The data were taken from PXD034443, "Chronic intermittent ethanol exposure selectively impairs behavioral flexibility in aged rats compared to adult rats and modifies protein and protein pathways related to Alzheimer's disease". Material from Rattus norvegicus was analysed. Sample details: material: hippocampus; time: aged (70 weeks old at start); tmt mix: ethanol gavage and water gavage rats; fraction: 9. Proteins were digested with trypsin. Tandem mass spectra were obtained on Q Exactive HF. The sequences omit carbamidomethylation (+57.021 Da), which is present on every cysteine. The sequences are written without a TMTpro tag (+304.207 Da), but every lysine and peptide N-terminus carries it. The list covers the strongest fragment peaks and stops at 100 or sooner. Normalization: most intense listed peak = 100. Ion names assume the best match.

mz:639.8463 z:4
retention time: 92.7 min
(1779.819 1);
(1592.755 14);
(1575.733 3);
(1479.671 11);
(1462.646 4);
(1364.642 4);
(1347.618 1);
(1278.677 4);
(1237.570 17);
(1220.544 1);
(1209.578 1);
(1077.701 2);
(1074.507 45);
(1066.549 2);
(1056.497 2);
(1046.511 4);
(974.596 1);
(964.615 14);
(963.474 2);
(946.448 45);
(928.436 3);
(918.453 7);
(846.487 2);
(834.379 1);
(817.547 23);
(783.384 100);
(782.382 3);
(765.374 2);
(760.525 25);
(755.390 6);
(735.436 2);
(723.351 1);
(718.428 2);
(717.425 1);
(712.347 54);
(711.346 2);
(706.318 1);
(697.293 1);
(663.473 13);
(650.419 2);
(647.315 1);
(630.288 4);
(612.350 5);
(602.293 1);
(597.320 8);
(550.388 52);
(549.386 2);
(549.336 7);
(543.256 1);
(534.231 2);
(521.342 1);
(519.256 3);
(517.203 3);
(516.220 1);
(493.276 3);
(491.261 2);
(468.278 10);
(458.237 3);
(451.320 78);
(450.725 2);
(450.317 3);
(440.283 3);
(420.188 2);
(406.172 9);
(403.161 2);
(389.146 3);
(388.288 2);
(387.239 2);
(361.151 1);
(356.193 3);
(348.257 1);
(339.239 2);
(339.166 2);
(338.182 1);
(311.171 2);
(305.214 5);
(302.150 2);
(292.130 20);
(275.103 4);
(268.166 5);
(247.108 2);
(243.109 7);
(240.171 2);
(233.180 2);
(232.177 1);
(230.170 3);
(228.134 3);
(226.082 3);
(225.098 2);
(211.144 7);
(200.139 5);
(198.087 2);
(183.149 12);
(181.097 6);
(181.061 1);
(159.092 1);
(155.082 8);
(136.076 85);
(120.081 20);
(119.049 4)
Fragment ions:
451.320  y1+
550.388  y2+
663.473  y3+
760.525  y4+
817.547  y5+
964.615  y6+
1077.701  y7+
468.278  b1+
597.320  b2+
712.347  b3+
783.384  b4+
946.448  b5+
1074.507  b6+
1237.570  b7+
1479.671  b9+
1592.755  b10+
765.374  b4-H2O+
928.436  b5-H2O+
1056.497  b6-H2O+
1220.544  b7-NH3+
1347.618  b8-H2O+
1462.646  b9-NH3+
1575.733  b10-NH3+
1779.819  b12-NH3+
440.283  a1+
755.390  a4+
918.453  a5+
1046.511  a6+
1209.578  a7+
1278.677  prec++
155.082  int. GP
183.149  int. PL-CO
200.139  int. NI-CO
211.144  int. PL
228.134  int. NI
243.109  int. QN
268.166  int. GPL
292.130  int. YQ
302.150  int. FGP
356.193  int. QNI
406.172  int. YQN
420.188  int. QYQ
519.256  int. YQNI
534.231  int. QYQN
120.081  imm. F
136.076  imm. Y
305.214  whole tag
Call: YEDAYQYQNIFGPLVK 0.99
Molecular formula: C108[13C]14H180N22[15N]4O33; Monoisotopic mass: 2555.3557 Da; Error: +0.1 ppm; Matched intensity: 86%; Bond coverage: 14 of 15; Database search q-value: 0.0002; Neutral mass: 2555.356 Da